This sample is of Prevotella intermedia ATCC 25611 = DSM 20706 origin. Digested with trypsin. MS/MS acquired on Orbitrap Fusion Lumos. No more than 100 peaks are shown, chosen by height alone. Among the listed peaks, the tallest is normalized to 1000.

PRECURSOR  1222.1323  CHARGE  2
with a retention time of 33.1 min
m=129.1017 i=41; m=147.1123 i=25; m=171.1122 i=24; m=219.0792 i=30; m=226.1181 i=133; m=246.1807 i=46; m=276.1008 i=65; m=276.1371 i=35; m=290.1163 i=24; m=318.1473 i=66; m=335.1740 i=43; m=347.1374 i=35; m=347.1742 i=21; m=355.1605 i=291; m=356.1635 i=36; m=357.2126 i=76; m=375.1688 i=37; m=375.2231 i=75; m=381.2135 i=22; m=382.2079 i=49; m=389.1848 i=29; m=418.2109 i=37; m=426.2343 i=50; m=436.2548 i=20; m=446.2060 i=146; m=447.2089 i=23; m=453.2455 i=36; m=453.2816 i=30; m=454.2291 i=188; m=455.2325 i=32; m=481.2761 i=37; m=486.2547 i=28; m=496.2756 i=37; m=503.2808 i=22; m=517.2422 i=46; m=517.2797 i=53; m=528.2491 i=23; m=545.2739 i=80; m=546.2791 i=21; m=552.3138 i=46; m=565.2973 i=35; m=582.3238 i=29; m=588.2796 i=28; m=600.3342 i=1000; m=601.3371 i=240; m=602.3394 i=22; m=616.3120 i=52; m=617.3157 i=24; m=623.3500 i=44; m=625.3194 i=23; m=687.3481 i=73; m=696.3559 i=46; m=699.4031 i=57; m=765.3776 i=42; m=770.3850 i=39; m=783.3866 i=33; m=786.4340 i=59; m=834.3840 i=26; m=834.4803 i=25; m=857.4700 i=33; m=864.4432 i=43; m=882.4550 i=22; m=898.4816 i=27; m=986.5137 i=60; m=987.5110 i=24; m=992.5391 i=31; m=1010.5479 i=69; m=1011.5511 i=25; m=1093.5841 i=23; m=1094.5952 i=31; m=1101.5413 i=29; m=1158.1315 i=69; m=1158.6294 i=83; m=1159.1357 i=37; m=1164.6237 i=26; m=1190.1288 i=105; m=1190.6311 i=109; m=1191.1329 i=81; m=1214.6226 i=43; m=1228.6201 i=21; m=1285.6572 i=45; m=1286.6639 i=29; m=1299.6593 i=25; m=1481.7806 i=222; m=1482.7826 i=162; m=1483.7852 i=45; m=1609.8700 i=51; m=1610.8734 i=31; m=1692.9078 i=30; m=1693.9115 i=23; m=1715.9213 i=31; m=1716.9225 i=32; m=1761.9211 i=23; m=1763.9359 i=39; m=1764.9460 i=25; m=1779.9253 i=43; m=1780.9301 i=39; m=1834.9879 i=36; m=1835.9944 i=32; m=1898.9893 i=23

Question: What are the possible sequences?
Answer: VAM[Oxidation]QVAAM[Oxidation]KPVALDEASVPQEVK (99%)

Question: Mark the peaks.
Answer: y1 +K at 147.1123; y2 +V at 246.1807; y3 +E at 375.2231; y4 +Q at 503.2808; y5 +P at 600.3342; y6 +V at 699.4031; y7 +S at 786.4340; y8 +A at 857.4700; y9 +E at 986.5137; y10 +D at 1101.5413; y11 +L at 1214.6226; y12 +A at 1285.6572; y14 +PV at 1481.7806; y15 +K at 1609.8700; y18 +AAM[Oxidation] at 1898.9893; b2 +VA at 171.1122; b3 +M[Oxidation] at 318.1473; b4 +Q at 446.2060; b5 +V at 545.2739; b6 +A at 616.3120; b7 +A at 687.3481; b8 +M[Oxidation] at 834.3840; y1-H2O at 129.1017; y3-H2O at 357.2126; y4-NH3 at 486.2547; y5-H2O at 582.3238; y16-CH4SO at 1692.9078; y18-CH4SO at 1834.9879; b4-CH4SO at 382.2079; b5-CH4SO at 481.2761; b5-NH3 at 528.2491; b6-CH4SO at 552.3138; b7-CH4SO at 623.3500; b8-CH4SO at 770.3850; b9-CH4SO at 898.4816; b11-CH4SO at 1094.5952; b18-CH4SO at 1779.9253; a4 at 418.2109; a5 at 517.2797; precursor-CH4SO++ at 1190.1288; internal-AM[Oxidation] at 219.0792; internal-PQ at 226.1181; internal-M[Oxidation]Q at 276.1008; internal-M[Oxidation]K at 276.1371; internal-AAM[Oxidation] at 290.1163; internal-AM[Oxidation]Q at 347.1374; internal-AM[Oxidation]K at 347.1742; internal-PQE at 355.1605; internal-M[Oxidation]QV at 375.1688; internal-VAAM[Oxidation] at 389.1848; internal-VPQE at 454.2291; internal-PVALD at 496.2756; internal-PVALDE at 625.3194; internal-PQE isotope at 356.1635; b4 isotope at 447.2089; internal-VPQE isotope at 455.2325; b5 isotope at 546.2791; y5 isotope at 601.3371; y5 2nd isotope at 602.3394; b6 isotope at 617.3157; y9 isotope at 987.5110; precursor-CH4SO++ isotope at 1190.6311; precursor-CH4SO++ 2nd isotope at 1191.1329; y12 isotope at 1286.6639; y14 isotope at 1482.7826; y14 2nd isotope at 1483.7852; y15 isotope at 1610.8734; y16-CH4SO isotope at 1693.9115; b18-CH4SO isotope at 1780.9301; y18-CH4SO isotope at 1835.9944

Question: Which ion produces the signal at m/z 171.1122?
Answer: The ion observed at m/z 171.1122 is b2. It represents the first 2 residues (VA), charge 1+.

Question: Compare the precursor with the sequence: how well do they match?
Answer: By calculation the m/z is 1222.1322, which means an error of +0.1 ppm.

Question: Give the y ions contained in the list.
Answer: y1, y2, y3, y4, y5, y6, y7, y8, y9, y10, y11, y12, y14, y15 and y18.